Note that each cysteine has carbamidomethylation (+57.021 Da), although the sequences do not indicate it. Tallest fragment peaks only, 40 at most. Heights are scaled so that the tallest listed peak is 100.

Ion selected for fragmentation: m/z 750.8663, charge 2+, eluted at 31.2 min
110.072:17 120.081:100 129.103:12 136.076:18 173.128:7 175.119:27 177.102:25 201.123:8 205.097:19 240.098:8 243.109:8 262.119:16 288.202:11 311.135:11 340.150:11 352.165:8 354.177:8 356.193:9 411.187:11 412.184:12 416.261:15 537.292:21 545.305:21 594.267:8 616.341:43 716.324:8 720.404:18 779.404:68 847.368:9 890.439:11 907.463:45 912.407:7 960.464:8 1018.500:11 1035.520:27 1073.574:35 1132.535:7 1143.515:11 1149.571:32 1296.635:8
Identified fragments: [(175.119, "y1"), (288.202, "y2"), (416.261, "y3"), (545.305, "y4"), (616.341, "y5"), (779.404, "y6"), (907.463, "y7"), (1035.520, "y8"), (1149.571, "y9"), (1296.635, "y10"), (205.097, "b2"), (352.165, "b3"), (594.267, "b5"), (890.439, "y7-NH3"), (1018.500, "y8-NH3"), (1132.535, "y9-NH3"), (177.102, "a2"), (243.109, "int NQ"), (262.119, "int FN"), (120.081, "Imm-F"), (136.076, "Imm-Y")]
Top hit: GFFNQQYAEQLR, 0.99
Mods: none
Chemical formula: C68H97N19O20
Backbone bonds with an ion: 10 of 11
From protein: ATP-binding cassette sub-family F member 1 (ABCF1, Q8NE71)
Organism: Homo sapiens
Neutral mass: 1499.718 Da
Order taken from the database: G1-F2

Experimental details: The sample analysed here came from Homo sapiens. Fragment ions were generated by HCD.